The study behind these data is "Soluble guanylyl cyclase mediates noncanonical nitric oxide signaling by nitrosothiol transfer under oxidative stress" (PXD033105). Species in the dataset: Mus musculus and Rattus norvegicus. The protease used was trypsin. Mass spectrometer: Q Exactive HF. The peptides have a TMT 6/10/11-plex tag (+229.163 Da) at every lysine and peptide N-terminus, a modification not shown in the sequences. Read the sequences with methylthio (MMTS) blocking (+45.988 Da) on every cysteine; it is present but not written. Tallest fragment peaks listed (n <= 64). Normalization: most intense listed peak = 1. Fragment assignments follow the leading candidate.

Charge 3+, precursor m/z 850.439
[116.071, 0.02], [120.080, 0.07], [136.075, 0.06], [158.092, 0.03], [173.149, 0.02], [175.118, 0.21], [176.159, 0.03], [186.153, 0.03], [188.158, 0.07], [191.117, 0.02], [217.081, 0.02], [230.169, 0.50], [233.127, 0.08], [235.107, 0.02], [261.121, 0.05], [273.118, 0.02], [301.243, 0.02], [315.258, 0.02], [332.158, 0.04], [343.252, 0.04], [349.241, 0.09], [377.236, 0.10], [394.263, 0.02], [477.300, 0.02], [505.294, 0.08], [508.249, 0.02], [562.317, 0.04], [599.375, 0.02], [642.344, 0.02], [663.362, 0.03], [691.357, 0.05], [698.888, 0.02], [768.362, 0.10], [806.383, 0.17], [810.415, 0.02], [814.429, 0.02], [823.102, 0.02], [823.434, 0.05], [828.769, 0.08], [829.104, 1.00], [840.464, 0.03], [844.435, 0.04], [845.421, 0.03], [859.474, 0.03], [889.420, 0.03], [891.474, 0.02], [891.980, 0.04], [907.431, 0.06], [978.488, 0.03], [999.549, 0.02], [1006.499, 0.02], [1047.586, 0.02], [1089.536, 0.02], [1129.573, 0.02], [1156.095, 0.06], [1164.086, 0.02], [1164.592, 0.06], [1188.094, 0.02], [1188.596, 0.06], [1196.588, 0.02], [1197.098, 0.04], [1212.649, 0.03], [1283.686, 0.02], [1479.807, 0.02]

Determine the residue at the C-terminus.
Arginine (R)

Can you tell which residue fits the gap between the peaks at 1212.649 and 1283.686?
The observed gap, 71.037, agrees with the residue mass of alanine (A), 71.037.

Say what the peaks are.
mz,ion
175.118,y1 +R
508.249,y4 +AFD
768.362,y6 +PY
1212.649,y8 +SK
1283.686,y9 +A
642.344,y9(2+)
698.888,y10(2+) +I
377.236,b1 +F
505.294,b2 +Q
562.317,b3 +G
691.357,b4 +E
806.383,b5 +D
907.431,b6 +T
1006.499,b7 +V
891.474,b12(2+)
1188.094,b17(2+)
158.092,y1-NH3
273.118,y2-NH3
1479.807,y11-CH4SO
889.420,b6-H2O
1089.536,b8-CH4SO
349.241,a1
477.300,a2
663.362,a4
829.104,prec-CH4SO(3+)
844.435,prec-H2O(3+)
332.158,internal-PYA
120.080,imm. F
136.075,imm. Y
230.169,whole tag
891.980,b12(2+) M+1

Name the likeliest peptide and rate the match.
FQGEDTVM(ox)IASKPYAFDR, almost certain, 99%

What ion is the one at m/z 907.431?
m/z 907.431 is identified as b6, representing the first 6 residues (FQGEDT), charge 1+.

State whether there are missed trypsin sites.
Missed cleavages: none.

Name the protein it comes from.
Kinesin-1 heavy chain (Kif5b, Q61768, Mus musculus), residues 33 to 50; the same sequence is also encoded elsewhere (other genes: 1).

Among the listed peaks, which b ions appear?
b1, b2, b3, b4, b5, b6, b7, b12 and b17.